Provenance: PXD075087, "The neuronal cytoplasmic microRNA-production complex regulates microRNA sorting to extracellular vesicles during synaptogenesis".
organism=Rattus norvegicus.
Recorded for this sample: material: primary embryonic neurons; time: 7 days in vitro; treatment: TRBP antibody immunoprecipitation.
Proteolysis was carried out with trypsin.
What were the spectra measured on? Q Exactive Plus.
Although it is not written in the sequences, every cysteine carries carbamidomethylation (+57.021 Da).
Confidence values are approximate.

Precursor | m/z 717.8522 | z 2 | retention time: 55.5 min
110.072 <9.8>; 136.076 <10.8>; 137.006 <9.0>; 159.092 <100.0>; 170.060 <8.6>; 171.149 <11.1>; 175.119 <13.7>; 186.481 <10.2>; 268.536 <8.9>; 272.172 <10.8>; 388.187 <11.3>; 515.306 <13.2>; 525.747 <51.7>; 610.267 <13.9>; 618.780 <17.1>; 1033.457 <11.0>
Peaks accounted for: 175.119 (y1+ +R); 272.172 (y2+ +P); 515.306 (y4+ +SR); 525.747 (y8++); 618.780 (y9++ +W); 1033.457 (y8-NH3+); 610.267 (y9-NH3++); 171.149 (a2+); 136.076 (immonium Y); 159.092 (immonium W)
Top hit: VVWPCYDSRPR
Reliability: near certain
Calculated monoisotopic mass: 1433.6874 Da | Matched intensity: 81% | Measured neutral mass: 1433.690 Da | Order not fixed by the main ion series: P4-D7, S8-R9